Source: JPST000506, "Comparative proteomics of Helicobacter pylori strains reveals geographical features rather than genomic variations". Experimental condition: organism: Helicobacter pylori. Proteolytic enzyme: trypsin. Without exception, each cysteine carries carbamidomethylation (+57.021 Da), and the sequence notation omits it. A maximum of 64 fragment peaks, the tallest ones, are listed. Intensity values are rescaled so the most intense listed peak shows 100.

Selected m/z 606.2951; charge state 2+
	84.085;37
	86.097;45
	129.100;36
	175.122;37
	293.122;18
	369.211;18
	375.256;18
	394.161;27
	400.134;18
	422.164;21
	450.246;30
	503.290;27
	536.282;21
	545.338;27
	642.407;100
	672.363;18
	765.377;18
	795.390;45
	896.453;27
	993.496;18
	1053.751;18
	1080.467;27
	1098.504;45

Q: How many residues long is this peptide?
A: Residues: 10.

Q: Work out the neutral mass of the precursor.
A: 1210.576 Da, the result of (m/z minus 1.00728) times 2.

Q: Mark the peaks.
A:
175.122 → y1 +R
503.290 → y4 +QLS
795.390 → y6 +YE
896.453 → y7 +T
1098.504 → y9 +SD
394.161 → int. TYE
86.097 → immonium L/I

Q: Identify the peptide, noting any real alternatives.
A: LSDTYEQLSR
Assignment confidence: 99%